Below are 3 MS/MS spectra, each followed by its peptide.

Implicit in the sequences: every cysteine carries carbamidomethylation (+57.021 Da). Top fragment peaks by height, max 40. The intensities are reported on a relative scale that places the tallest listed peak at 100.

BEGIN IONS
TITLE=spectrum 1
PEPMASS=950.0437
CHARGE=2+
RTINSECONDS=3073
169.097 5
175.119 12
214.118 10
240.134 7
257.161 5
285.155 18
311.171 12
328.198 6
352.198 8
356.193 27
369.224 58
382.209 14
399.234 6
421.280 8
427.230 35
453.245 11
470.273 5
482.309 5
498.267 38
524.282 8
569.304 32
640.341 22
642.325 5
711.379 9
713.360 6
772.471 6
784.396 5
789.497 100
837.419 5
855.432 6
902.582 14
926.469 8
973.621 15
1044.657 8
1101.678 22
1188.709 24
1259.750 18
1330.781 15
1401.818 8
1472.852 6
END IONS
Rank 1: AAAAAAAAAASGAAIPPLIPPR 99%
Theoretical neutral mass: 1898.0738 Da; Explained intensity: 89%; Order not fixed by the main ion series: P16-L18
Interpreted peaks: y1 175.119, y3 369.224, y4 482.309, y7 789.497, y8 902.582, y9 973.621, y10 1044.657, y11 1101.678, y12 1188.709, y13 1259.750, y14 1330.781, y15 1401.818, y16 1472.852, b3 214.118, b4 285.155, b5 356.193, b6 427.230, b7 498.267, b8 569.304, b9 640.341, b10 711.379, b12 855.432, b13 926.469, y3-NH3 352.198, y7-NH3 772.471, b12-H2O 837.419, a4 257.161, a5 328.198, a6 399.234, a7 470.273, int. IPPL 421.280

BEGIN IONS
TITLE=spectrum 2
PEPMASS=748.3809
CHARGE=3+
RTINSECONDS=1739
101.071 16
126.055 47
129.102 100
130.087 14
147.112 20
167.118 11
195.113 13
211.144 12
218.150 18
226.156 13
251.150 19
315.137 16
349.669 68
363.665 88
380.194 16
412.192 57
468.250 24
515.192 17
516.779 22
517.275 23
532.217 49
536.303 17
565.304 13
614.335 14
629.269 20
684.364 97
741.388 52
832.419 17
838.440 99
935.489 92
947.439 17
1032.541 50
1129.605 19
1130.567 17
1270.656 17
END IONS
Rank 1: QQQM[Oxidation]PPPPPPPPPPPPAGGTGGK 90%
Theoretical neutral mass: 2242.1205 Da; Explained intensity: 56%; Order not fixed by the main ion series: Q1-M4, P15-G22
Interpreted peaks: y1 147.112, y9 741.388, y10 838.440, y11 935.489, y11 2+ 468.250, y12 1032.541, y12 2+ 516.779, y13 1129.605, y13 2+ 565.304, b4 532.217, b5 629.269, y1-H2O 129.102, y1-NH3 130.087, b4-NH3 515.192, a1 101.071, int. PP-CO 167.118, int. PP 195.113, int. PPAGG 380.194, int. PPPPAG 517.275

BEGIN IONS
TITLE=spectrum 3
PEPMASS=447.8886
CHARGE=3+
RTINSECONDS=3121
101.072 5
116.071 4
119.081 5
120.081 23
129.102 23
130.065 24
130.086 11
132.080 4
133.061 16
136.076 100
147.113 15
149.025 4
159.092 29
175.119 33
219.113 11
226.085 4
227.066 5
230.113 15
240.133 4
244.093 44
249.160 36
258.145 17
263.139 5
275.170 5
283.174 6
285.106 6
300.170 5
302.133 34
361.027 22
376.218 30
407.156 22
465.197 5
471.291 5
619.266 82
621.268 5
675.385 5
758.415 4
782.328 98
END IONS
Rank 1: DQYLM[Oxidation]WLTQK 99%
Theoretical neutral mass: 1340.6435 Da; Explained intensity: 42%; Order not fixed by the main ion series: D1-Q2, L4-M5, W6-L7
Interpreted peaks: y1 147.113, y2 275.170, y3 376.218, y5 675.385, b2 244.093, b3 407.156, y1-H2O 129.102, y1-NH3 130.086, y2-NH3 258.145, y4-H2O 471.291, y6-CH4SO 758.415, b2-H2O 226.085, b2-NH3 227.066, imm(Q) 101.072, imm(Y) 136.076, imm(W) 159.092

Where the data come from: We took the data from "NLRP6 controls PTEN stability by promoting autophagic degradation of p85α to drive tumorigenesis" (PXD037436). Taxon: Homo sapiens. Sample conditions: treatment: Flag-p85α plasmid transfection; extract: anti-Flag immunoprecipitation, SDS-PAGE in-gel digest. The proteins had been digested by trypsin. Mass spectrometer Q Exactive, fragmentation HCD.